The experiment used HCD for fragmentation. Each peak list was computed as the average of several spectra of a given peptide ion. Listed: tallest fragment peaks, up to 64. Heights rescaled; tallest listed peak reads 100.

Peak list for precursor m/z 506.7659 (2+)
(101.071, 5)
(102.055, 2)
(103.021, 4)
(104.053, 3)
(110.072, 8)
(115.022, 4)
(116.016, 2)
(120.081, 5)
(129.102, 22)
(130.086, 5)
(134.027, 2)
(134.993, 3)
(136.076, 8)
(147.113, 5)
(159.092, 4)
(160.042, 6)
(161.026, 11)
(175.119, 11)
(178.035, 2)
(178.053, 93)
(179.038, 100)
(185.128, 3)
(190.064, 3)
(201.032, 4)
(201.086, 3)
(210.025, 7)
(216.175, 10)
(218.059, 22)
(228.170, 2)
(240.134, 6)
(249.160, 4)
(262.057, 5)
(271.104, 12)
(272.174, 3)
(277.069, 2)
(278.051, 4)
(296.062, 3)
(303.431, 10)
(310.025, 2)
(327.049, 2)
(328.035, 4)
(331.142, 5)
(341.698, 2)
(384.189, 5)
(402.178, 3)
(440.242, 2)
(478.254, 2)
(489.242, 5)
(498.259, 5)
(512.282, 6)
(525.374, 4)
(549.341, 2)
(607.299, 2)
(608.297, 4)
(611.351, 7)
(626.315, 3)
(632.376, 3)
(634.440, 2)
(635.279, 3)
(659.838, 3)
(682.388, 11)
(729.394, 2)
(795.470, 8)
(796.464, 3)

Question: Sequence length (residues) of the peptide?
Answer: Residue count: 9.

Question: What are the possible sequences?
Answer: GC[+57.0215]LAVKIHD
Assignment confidence: very high, 99%

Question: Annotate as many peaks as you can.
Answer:
- y2+ +HD, 271.104
- y3+ +I, 384.189
- y4+ +K, 512.282
- y5+ +V, 611.351
- y6+ +A, 682.388
- y6++, 341.698
- y7+ +L, 795.470
- y8++ +C[+57.0215], 478.254
- b2+ +GC[+57.0215], 218.059
- b3+ +L, 331.142
- b4+ +A, 402.178
- b8++, 440.242
- a2+, 190.064
- H immonium, 110.072
- y7+ isotope, 796.464

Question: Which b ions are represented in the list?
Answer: b2, b3, b4 and b8.

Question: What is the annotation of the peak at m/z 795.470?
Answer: m/z 795.470 is due to y7+, that is, the last 7 residues (LAVKIHD), charge 1+.